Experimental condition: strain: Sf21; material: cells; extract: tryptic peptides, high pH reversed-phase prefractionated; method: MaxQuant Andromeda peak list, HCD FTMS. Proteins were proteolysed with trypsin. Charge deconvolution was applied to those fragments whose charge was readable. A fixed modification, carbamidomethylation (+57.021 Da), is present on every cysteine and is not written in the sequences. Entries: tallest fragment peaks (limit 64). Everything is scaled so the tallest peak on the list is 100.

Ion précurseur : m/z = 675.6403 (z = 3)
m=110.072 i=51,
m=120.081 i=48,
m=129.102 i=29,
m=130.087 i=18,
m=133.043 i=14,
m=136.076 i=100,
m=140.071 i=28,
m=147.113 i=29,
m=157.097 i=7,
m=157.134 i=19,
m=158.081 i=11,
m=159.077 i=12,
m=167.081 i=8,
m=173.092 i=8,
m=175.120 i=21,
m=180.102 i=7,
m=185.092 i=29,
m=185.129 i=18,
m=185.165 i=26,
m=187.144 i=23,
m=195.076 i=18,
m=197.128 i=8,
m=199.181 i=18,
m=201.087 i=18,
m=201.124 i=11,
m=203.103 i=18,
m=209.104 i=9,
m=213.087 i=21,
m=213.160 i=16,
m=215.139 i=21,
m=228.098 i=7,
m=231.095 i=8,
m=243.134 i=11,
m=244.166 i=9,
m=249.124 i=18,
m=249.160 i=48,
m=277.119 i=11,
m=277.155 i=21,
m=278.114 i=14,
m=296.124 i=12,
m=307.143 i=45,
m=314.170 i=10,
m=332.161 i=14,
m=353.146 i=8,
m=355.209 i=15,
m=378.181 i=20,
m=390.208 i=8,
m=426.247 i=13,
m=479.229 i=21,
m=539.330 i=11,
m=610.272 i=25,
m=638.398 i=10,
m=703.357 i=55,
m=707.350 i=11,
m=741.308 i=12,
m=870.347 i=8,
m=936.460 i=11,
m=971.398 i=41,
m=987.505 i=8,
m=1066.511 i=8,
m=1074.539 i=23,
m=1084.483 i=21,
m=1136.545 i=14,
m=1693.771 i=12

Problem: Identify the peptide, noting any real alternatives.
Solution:
1. ETTGSTLNHITEMMTACK (high, 99%)

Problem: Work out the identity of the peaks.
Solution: [(110.072, "imm. H"), (129.102, "y1-H2O"), (130.087, "y1-NH3"), (133.043, "imm. C(cam)"), (147.113, "y1"), (203.103, "a2"), (213.087, "b2-H2O"), (231.095, "b2"), (307.143, "y2"), (378.181, "y3"), (479.229, "y4"), (610.272, "y5"), (741.308, "y6"), (870.347, "y7"), (971.398, "y8"), (1084.483, "y9"), (1693.771, "y15")]

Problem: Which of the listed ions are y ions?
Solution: y1, y2, y3, y4, y5, y6, y7, y8, y9 and y15.